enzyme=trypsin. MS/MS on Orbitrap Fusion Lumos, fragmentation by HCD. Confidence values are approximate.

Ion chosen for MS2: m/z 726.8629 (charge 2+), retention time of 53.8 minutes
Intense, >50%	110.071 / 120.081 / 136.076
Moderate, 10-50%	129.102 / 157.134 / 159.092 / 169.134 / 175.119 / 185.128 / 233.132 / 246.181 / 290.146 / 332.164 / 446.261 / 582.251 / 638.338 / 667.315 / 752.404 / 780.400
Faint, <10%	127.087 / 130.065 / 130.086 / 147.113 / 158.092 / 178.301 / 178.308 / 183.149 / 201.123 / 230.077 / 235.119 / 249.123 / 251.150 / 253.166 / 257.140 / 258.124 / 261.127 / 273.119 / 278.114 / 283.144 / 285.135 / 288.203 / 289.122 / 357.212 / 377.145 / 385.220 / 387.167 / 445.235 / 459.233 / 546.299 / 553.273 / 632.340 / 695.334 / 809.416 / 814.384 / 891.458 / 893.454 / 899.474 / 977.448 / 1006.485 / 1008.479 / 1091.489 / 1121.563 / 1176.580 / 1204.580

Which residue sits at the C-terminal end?
Lysine, symbol K.

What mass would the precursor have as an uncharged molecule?
1451.711 Da. Working: subtract the proton mass 1.00728 from the m/z, then multiply by 2.

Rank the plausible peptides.
AIM(ox)IDNFWAEVK
Match confidence: 99%

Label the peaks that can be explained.
immonium F = 120.081, y1-H2O+ = 129.102, y1-NH3+ = 130.086, y1+ = 147.113, a2+ = 157.134, immonium W = 159.092, b2+ = 185.128, y2+ = 246.181, b3+ = 332.164, y3-H2O+ = 357.212, int DNF = 377.145, int WAE = 387.167, y4+ = 446.261, y5+ = 632.340, y7+ = 893.454, y8+ = 1008.479, y9+ = 1121.563